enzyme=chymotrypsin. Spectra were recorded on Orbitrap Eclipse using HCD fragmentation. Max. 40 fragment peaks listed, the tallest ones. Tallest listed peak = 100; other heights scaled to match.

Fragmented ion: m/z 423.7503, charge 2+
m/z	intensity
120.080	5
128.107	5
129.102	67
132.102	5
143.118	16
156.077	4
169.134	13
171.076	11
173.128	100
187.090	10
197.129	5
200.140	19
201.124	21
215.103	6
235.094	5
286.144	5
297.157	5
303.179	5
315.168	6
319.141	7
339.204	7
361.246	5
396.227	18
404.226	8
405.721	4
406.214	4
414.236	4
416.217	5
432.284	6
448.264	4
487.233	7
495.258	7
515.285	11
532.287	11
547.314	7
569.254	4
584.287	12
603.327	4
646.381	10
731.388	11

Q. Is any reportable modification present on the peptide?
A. No, there is none to report.

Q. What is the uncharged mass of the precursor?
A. 845.486 Da, from (m/z − 1.00728) × 2.

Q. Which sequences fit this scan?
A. TVVDAKTL
Probability: 0.98

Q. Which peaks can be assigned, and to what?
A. y1 132.102, a2 173.128, b2 201.124, internal-VDA 286.144, internal-DAK 315.168, y3 361.246, internal-VDAK 414.236, internal-DAKT 416.217, y4 432.284, y5 547.314, y6 646.381

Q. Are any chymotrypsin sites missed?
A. No.

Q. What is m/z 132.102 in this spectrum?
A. m/z 132.102 corresponds to y1, i.e. the last residue (L), charge 1+.

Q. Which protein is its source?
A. X-ray repair cross-complementing protein 5 (XRCC5, P13010), residues 277 to 284.

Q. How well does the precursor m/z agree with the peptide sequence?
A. Error +0.3 ppm vs. calculated m/z 423.7502.